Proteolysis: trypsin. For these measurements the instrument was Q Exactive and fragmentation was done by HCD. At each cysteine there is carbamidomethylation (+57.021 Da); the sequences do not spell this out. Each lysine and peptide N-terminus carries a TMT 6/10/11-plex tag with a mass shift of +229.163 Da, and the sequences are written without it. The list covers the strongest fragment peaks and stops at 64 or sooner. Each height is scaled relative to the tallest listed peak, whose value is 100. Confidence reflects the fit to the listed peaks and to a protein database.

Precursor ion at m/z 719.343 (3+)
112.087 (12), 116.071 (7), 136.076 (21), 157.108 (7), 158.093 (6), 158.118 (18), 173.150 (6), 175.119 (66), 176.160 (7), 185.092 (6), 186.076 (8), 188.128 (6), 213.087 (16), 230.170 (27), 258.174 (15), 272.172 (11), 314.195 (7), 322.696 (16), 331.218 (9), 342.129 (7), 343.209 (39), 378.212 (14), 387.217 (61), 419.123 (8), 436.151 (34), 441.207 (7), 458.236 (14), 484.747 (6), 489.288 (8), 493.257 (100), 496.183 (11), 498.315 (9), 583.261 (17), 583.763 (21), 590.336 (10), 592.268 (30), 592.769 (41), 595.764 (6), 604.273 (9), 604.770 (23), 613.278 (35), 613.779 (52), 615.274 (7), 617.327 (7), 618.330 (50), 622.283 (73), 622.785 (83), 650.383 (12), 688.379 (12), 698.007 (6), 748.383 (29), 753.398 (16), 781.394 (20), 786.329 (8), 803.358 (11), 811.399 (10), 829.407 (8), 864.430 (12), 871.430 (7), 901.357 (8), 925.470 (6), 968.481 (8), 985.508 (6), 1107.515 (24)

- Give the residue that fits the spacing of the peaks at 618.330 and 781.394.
  With a residue mass of 163.063, tyrosine (Y) matches the gap of 163.064.

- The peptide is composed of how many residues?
  Residues: 16.

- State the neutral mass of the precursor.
  From (m/z − 1.00728) × 3 we get 2155.007 Da.

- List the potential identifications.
  TGTEYM[Oxidation]QDPDEEALRR
Match confidence: confident

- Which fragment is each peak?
  112.087: Imm-R-NH3, 136.076: Imm-Y, 157.108: y1-H2O, 158.093: y1-NH3, 175.119: y1, 230.170: whole tag, 258.174: y4 2+, 314.195: y2-NH3, 322.696: y5 2+, 331.218: b1, 342.129: int. PDE, 378.212: y6-H2O 2+, 387.217: y6 2+, 484.747: y8-NH3 2+, 489.288: b3, 493.257: y8 2+, 498.315: y4-NH3, 590.336: a4, 618.330: b4, 698.007: parent-CH4SO 3+, 753.398: a5, 781.394: b5, 864.430: b6-CH4SO, 871.430: y7-NH3, 968.481: y8-NH3, 985.508: y8, 1107.515: b8-CH4SO

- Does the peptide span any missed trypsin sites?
  The number of missed sites is 1: after R15.

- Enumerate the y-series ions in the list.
  y1, y4, y5, y6 and y8.